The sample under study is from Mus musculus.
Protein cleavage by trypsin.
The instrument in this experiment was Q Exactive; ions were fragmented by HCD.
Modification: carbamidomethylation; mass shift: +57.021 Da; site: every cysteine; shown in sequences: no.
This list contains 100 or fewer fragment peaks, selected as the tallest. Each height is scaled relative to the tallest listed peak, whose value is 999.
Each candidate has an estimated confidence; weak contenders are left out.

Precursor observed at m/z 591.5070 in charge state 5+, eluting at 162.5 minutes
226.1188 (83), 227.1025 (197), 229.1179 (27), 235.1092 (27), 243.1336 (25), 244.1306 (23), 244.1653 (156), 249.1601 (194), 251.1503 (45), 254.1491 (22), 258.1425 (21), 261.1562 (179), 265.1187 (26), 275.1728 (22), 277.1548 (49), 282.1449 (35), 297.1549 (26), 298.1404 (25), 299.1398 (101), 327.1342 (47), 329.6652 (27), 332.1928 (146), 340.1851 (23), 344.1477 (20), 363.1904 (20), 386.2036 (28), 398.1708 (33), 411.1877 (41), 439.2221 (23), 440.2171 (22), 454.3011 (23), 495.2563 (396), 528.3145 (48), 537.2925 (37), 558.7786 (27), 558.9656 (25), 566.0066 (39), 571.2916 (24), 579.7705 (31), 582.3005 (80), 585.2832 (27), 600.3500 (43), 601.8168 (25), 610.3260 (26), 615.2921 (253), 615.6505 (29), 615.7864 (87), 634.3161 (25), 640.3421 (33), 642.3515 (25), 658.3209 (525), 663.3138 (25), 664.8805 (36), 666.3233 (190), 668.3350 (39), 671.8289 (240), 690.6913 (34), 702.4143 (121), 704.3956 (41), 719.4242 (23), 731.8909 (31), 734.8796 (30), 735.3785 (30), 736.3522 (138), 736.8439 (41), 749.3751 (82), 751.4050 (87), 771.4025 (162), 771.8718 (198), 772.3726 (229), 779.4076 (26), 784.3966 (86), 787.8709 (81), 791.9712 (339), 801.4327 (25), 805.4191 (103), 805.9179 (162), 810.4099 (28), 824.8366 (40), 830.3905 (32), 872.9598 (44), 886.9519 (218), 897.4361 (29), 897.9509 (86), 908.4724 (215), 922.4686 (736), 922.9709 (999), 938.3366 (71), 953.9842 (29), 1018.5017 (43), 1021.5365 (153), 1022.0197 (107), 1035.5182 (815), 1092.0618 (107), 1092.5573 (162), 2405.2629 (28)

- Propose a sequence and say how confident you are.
  1. YLYEIARRHPYFYAPELLYYANK (99%)

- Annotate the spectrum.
  227.1025 -> internal PE; 235.1092 -> internal YA; 243.1336 -> internal EI; 244.1306 -> y2-17; 249.1601 -> a2; 261.1562 -> y2; 277.1548 -> b2; 298.1404 -> internal APE; 299.1398 -> internal YY-28; 327.1342 -> internal YY; 329.6652 -> y5^2; 332.1928 -> y3; 340.1851 -> internal PEL; 386.2036 -> y6^2; 398.1708 -> internal YYA; 440.2171 -> b3; 495.2563 -> y4; 658.3209 -> y5; 731.8909 -> b11^2; 735.3785 -> b6-18; 771.4025 -> y6; 805.4191 -> b12^2; 805.9179 -> b12^2 13C; 886.9519 -> b13^2; 922.4686 -> b14^2; 922.9709 -> b14^2 13C; 1035.5182 -> b16^2; 1092.0618 -> b17^2; 1092.5573 -> b17^2 13C

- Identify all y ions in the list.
  y2, y3, y4, y5 and y6.

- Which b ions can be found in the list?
  b2, b3, b11, b12, b13, b14, b16 and b17.

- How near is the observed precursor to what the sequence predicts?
  The calculated m/z is 591.5065, so the error is +0.8 ppm.